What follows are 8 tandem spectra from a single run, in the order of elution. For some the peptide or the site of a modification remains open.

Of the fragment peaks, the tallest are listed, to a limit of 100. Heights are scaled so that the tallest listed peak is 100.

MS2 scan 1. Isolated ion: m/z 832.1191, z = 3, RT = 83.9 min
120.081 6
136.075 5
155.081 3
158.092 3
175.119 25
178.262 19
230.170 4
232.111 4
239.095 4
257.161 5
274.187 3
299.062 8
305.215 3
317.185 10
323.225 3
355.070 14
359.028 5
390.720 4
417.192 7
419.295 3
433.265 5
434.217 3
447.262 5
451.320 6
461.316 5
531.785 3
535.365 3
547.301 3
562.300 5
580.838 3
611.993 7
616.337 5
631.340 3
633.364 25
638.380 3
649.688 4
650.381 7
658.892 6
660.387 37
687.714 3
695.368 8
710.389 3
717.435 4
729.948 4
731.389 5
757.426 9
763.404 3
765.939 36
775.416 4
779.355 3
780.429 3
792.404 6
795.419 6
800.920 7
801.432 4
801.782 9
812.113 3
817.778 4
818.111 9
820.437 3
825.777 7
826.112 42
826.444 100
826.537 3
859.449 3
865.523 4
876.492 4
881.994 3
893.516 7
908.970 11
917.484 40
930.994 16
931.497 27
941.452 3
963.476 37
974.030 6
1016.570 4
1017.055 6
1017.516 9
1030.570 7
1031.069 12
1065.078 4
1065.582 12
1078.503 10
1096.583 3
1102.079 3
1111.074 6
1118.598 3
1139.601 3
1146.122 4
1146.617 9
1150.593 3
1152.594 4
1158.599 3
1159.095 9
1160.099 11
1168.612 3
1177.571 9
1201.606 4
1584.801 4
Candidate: [TMTpro]-RGDFIPGLRVDGMDILC[Carbamidomethyl]VR as its M+1 isotope, near certain
Molecular formula: C102[13C]7H182N30[15N]2O30S2
Theoretical neutral mass: 2492.3317 Da
Matched intensity: 67%
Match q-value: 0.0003
Precursor neutral mass: 2493.335 Da (M+1 peak)
Order not shown by the fragments: G2-D3, P6-L8, G12-M13
Ion assignments:
ion	m/z
y1	175.119
y2	274.187
y3	434.217
y4	547.301
y5	660.387
y6	775.416
y8	963.476
y9	1078.503
y10	1177.571
y14++	800.920
y16++	930.994
b1	461.316
b3	633.364
b3++	317.185
b4	780.429
b4++	390.720
b5	893.516
b5++	447.262
b8++	580.838
b9++	658.892
b11++	765.939
b14++	917.484
b15++	974.030
b16++	1030.570
y1-NH3	158.092
y2-NH3	257.161
y3-NH3	417.192
y14-NH3++	792.404
b3-NH3	616.337
b4-NH3	763.404
b5-NH3	876.492
b9-NH3++	650.381
b11-NH3++	757.426
b14-NH3++	908.970
b17-NH3++	1102.079
a5	865.523
p-H2O+++	825.777
p-NH3+++	826.112
internal PG	155.081
imm F	120.081
cleaved tag	305.215
p-NH3+++ 13C	826.444
y16++ 13C	931.497
b16++ 13C	1031.069

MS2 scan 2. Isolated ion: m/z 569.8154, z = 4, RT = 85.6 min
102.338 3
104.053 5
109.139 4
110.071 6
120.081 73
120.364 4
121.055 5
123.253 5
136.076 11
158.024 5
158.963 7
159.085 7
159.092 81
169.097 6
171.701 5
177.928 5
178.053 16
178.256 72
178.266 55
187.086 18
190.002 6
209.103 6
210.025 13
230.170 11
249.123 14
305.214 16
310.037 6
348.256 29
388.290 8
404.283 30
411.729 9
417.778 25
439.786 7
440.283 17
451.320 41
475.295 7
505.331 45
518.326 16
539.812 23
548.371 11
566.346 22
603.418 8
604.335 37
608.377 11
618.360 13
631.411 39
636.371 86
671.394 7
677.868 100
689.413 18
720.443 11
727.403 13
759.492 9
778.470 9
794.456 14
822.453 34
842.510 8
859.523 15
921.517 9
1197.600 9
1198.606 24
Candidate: [TMTpro]-VTMWVFEEDIGGRK[TMTpro] as its M+1 isotope, near certain
Molecular formula: C91[13C]14H165N21[15N]4O28S
Theoretical neutral mass: 2274.2328 Da
Matched intensity: 54%
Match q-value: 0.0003
Precursor neutral mass: 2275.232 Da (M+1 peak)
Order not shown by the fragments: I10-R13
Ion assignments:
ion	m/z
y1	451.320
y5++	417.778
y6++	475.295
y7++	539.812
y8++	604.335
y9++	677.868
y10++	727.403
b1	404.283
b2	505.331
b3	636.371
b4	822.453
b5	921.517
b3-H2O	618.360
a3	608.377
a4	794.456
imm M	104.053
imm F	120.081
imm W	159.092
cleaved tag	305.214

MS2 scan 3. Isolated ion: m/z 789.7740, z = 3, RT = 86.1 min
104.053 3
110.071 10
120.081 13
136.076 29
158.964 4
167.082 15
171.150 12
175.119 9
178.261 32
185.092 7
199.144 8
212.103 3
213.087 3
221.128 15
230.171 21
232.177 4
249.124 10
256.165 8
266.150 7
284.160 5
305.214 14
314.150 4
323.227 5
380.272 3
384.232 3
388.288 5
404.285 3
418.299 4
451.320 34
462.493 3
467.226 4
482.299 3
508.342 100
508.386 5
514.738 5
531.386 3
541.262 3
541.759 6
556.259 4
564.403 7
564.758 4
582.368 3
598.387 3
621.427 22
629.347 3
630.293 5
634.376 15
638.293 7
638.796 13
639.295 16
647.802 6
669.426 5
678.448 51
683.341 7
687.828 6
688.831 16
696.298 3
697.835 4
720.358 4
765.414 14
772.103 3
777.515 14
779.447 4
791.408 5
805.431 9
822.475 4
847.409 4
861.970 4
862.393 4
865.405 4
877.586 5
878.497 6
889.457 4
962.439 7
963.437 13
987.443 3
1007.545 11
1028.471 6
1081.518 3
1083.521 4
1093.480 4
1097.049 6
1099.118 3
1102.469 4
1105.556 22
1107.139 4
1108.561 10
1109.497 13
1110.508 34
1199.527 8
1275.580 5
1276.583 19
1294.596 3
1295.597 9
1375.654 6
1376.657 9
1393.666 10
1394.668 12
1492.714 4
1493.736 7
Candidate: TFYGLHQDFPSVVVVGLGK[TMTpro], near certain
Molecular formula: C106[13C]7H172N24[15N]2O29
Theoretical neutral mass: 2366.2959 Da
Precursor mass error: +1.8 ppm
Matched intensity: 40%
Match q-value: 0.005
Precursor neutral mass: 2366.300 Da
Order not shown by the fragments: T1-F2, Y3-Q7, P10-V14
Ion assignments:
ion	m/z
y1	451.320
y2	508.342
y3	621.427
y4	678.448
y5	777.515
b2	249.124
b7	847.409
b8	962.439
b9	1109.497
b11-H2O	1275.580
b11-H2O++	638.293
b12-H2O++	687.828
a2	221.128
a9	1081.518
internal VVG	256.165
internal PSV-H2O	266.150
internal PSV	284.160
internal PSVVV	482.299
imm H	110.071
imm F	120.081
imm Y	136.076
cleaved tag	305.214

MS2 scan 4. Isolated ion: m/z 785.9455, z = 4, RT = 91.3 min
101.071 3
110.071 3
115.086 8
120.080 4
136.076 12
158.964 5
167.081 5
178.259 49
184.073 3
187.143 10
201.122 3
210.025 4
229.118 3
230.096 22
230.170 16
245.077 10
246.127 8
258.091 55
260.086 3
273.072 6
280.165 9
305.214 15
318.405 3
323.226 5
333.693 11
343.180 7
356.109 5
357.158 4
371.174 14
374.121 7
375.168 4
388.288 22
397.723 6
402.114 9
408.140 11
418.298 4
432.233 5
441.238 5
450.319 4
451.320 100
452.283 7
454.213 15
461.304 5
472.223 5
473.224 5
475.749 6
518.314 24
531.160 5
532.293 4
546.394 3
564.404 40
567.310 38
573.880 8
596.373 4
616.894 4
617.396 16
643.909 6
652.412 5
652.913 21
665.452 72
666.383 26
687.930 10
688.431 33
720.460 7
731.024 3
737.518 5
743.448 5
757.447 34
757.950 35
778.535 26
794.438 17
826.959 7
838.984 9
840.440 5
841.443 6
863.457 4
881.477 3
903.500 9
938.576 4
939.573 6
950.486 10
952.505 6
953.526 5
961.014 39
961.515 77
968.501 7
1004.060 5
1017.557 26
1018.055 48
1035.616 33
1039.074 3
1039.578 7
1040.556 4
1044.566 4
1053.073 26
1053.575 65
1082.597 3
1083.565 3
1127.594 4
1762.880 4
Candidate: [TMTpro]-FDVQSSLK[TMTpro]YEDLAPC[Carbamidomethyl]ITLK[TMTpro] as its M+1 isotope, near certain
Molecular formula: C124[13C]21H234N26[15N]6O41S
Theoretical neutral mass: 3138.7457 Da
Matched intensity: 69%
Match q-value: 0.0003
Precursor neutral mass: 3139.753 Da (M+1 peak)
Order not shown by the fragments: L7-K8, P14-C15
Ion assignments:
ion	m/z
y1	451.320
y2	564.404
y3	665.452
y4	778.535
y6	1035.616
y6++	518.314
b1	452.283
b2	567.310
b3	666.383
b4	794.438
b5	881.477
b6	968.501
b8++	757.447
b9++	838.984
b10++	903.500
b11++	961.014
b12++	1017.557
b13++	1053.073
y2-H2O	546.394
b5-H2O	863.457
b6-H2O	950.486
b11-NH3++	952.505
b13-NH3++	1044.566
internal SL	201.122
internal DL	229.118
internal PC[Carbamidomethyl]-CO	230.096
internal ED	245.077
internal PC[Carbamidomethyl]	258.091
internal C[Carbamidomethyl]IT-H2O	357.158
internal PC[Carbamidomethyl]I	371.174
internal C[Carbamidomethyl]IT	375.168
internal YED	408.140
internal PC[Carbamidomethyl]IT	472.223
internal K[TMTpro]Y	596.373
internal SSLK[TMTpro]	720.460
internal K[TMTpro]YED	840.440
imm Q	101.071
imm F	120.080
imm Y	136.076
cleaved tag	305.214
b8++ 13C	757.950
internal K[TMTpro]YED 13C	841.443
b11++ 13C	961.515
b12++ 13C	1018.055
b13++ 13C	1053.575

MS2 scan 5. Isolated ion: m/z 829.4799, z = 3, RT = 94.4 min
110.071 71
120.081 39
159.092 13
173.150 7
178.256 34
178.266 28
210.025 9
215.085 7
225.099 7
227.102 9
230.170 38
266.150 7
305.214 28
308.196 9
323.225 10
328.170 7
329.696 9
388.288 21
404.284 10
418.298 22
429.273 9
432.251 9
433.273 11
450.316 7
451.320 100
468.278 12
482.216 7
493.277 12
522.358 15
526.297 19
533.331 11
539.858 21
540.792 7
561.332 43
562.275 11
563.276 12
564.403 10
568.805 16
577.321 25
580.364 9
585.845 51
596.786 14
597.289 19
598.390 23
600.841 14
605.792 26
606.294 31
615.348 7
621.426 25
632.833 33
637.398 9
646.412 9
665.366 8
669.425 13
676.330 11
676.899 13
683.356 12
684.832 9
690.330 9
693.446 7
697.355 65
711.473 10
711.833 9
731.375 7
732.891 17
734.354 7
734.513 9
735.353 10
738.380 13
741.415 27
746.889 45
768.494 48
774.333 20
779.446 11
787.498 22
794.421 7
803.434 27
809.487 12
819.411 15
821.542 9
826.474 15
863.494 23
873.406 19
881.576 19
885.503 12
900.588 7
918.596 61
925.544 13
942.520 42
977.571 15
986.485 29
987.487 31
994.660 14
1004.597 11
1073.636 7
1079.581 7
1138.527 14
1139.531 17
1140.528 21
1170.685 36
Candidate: [TMTpro]-VEAD[Dehydrated]LAGHGQEVLIGLFK[TMTpro], likely or [TMTpro]-VE[Dehydrated]ADLAGHGQEVLIGLFK[TMTpro], long shot
These differ only in where the modification sits.
Precursor neutral mass: 2485.418 Da
Ion assignments for the leading candidate:
ion	m/z
y1	451.320
y2	598.390
y3	711.473
y4	768.494
y5	881.576
y6	994.660
b1	404.284
b2	533.331
b6	885.503
b7	942.520
b8	1079.581
b9++	568.805
b10++	632.833
b11++	697.355
b12++	746.889
b13++	803.434
b12-NH3++	738.380
b13-H2O++	794.421
imm H	110.071
imm F	120.081
cleaved tag	305.214

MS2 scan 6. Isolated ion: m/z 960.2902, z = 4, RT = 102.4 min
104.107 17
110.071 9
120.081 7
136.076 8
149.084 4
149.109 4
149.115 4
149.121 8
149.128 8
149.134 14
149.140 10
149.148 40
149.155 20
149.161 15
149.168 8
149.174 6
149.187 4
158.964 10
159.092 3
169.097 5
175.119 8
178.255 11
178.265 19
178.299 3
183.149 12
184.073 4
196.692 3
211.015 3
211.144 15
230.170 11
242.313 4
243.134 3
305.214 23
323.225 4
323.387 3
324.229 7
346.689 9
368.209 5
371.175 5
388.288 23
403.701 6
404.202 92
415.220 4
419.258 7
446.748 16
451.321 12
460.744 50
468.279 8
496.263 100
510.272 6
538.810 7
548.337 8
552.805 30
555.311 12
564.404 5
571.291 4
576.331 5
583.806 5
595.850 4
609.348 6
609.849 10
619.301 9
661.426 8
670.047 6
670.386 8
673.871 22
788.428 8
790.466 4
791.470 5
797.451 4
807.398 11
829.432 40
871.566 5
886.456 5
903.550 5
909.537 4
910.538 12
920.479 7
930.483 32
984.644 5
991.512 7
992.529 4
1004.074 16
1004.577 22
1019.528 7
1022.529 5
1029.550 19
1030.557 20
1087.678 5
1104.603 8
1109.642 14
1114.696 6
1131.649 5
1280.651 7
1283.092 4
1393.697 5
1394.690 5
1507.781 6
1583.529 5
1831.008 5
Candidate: [TMTpro]-YSHDIALLELDK[TMTpro]PLILNSYVTPIC[Carbamidomethyl]VANR as its M+2 isotope, very likely
Molecular formula: C162[13C]14H285N39[15N]4O49S
Theoretical neutral mass: 3835.1203 Da
Matched intensity: 57%
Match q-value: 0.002
Precursor neutral mass: 3837.132 Da (M+2 peak)
Order not shown by the fragments: L10-D11, P13-L16, N17-Y19, P22-I23, C24-N27
Ion assignments:
ion	m/z
y1	175.119
y5	619.301
y7	829.432
y7++	415.220
y8	930.483
y9	1029.550
y12	1393.697
y17++	1131.649
b1	468.279
b2	555.311
b3++	346.689
b4	807.398
b4++	404.202
b5	920.479
b5++	460.744
b6	991.512
b6++	496.263
b7	1104.603
b7++	552.805
b8++	609.348
b9++	673.871
b12++	1004.074
internal PL-CO	183.149
internal PL	211.144
internal LE	243.134
internal PLI	324.229
internal PIC[Carbamidomethyl]	371.175
internal DK[TMTpro]	548.337
internal ELDK[TMTpro]	790.466
imm H	110.071
imm Y	136.076
cleaved tag	305.214
b8++ 13C	609.849
internal ELDK[TMTpro] 13C	791.470
b12++ 13C	1004.577
y9 13C	1030.557
y12 13C	1394.690

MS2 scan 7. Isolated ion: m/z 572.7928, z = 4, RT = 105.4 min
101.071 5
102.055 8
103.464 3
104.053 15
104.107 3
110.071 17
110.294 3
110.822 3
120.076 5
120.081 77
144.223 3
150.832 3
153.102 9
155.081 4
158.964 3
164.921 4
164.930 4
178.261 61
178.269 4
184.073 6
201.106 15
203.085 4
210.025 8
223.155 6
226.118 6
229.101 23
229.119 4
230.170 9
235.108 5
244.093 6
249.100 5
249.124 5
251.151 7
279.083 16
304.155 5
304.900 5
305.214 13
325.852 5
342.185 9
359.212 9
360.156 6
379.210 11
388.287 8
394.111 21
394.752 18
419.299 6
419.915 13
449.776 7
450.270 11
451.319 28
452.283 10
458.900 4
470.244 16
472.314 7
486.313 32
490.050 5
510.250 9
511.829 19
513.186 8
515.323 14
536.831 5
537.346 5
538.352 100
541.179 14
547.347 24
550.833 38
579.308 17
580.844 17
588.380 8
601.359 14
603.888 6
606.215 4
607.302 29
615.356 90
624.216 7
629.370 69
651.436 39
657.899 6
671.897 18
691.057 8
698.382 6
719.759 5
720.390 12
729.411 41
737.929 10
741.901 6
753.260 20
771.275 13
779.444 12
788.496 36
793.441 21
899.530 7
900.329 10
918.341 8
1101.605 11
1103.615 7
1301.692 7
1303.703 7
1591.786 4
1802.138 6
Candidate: M[Oxidation]MDFETFLPMLQHISK[TMTpro], toss-up or MM[Oxidation]DFETFLPMLQHISK[TMTpro], toss-up
These differ only in where the modification sits.
Precursor neutral mass: 2287.142 Da
Ion assignments for the leading candidate:
ion	m/z
y1	451.319
y2	538.352
y3	651.436
y4	788.496
y4++	394.752
y6++	515.323
y7++	580.844
y8++	629.370
y8+++	419.915
b2	279.083
b3	394.111
b4	541.179
b6	771.275
b7	918.341
y5-NH3	899.530
y5-H2O++	449.776
y5-NH3++	450.270
b6-H2O	753.260
b7-H2O	900.329
a4	513.186
internal PM-CO	201.106
internal HI-CO	223.155
internal PM	229.101
internal TF	249.124
internal HI	251.151
internal LPM	342.185
internal LQH	379.210
internal PMLQ	470.244
internal MLQH	510.250
internal PMLQH	607.302
internal PMLQHI	720.390
imm Q	101.071
imm E	102.055
imm M	104.053
imm H	110.071
imm F	120.081
cleaved tag	305.214

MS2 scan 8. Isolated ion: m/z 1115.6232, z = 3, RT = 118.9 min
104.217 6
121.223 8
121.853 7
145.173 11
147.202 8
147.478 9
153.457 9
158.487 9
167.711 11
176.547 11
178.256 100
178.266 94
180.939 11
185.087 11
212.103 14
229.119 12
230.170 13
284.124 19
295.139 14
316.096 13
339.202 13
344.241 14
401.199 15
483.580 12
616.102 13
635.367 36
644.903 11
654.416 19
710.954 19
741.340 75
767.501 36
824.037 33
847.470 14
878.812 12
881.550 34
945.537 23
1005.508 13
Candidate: [TMTpro]-ITK[TMTpro]LDQILLN[Deamidated]GNNITMLVPGGEGPEV, very likely
Molecular formula: C136[13C]14H252N32[15N]4O46S
Theoretical neutral mass: 3343.8558 Da
Precursor mass error: -2.4 ppm
Matched intensity: 35%
Precursor neutral mass: 3343.848 Da
Order not shown by the fragments: I1-Q6, G11-V18, P19-E22, G23-V26
Ion assignments:
ion	m/z
y4	401.199
y8	741.340
b6++	654.416
b7++	710.954
b8++	767.501
b9++	824.037
b10++	881.550
y2-H2O	229.119
internal PGG	212.103
internal EGP	284.124

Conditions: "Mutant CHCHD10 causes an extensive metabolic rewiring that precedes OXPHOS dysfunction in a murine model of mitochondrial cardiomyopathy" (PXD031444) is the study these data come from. Taxonomy: Mus musculus. Sample conditions: material: heart. Protein digestion was performed with trypsin. For these measurements the instrument was Orbitrap Fusion Lumos and fragmentation was done by HCD.